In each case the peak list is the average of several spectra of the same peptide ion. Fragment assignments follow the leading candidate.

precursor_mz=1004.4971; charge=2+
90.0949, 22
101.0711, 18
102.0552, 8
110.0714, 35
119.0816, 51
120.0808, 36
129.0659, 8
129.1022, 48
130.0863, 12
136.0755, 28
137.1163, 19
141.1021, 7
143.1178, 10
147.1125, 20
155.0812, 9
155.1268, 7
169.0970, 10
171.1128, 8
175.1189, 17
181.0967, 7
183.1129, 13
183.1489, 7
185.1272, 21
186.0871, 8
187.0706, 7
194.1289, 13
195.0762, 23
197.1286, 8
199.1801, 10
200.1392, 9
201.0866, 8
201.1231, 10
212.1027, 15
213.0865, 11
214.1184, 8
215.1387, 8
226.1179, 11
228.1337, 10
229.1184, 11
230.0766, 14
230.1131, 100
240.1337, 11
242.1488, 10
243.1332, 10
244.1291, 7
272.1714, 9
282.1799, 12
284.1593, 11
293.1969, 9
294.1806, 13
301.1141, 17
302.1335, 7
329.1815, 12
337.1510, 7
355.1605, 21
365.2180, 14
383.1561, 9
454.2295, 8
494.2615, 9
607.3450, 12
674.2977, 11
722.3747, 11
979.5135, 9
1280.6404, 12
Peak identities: [(147.1125, "y1+ +K"), (294.1806, "y2+ +F"), (365.2180, "y3+ +A"), (494.2615, "y4+ +E"), (607.3450, "y5+ +I"), (722.3747, "y6+ +D"), (979.5135, "y8+ +EK"), (1280.6404, "y11+ +SVD"), (230.1131, "b2+ +TQ"), (329.1815, "b3+ +V"), (129.1022, "y1-H2O+"), (130.0863, "y1-NH3+"), (212.1027, "b2-H2O+"), (213.0865, "b2-NH3+"), (301.1141, "int(NN(deam)A)"), (302.1335, "int(SVD)"), (101.0711, "immonium Q"), (102.0552, "immonium E"), (120.0808, "immonium F")]
Proposed peptide: TQVNN(deam)AVSVDEKDIEAFK
How sure: 0.55
Close rivals: TQVN(deam)NAVSVDEKDIEAFK (confidence 0.40)
Protein match: PTS system mannose-specific EIIAB component (manX, P69797)
Position in protein: 275-292

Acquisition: The specimen is from Escherichia coli. Fragmentation used: HCD.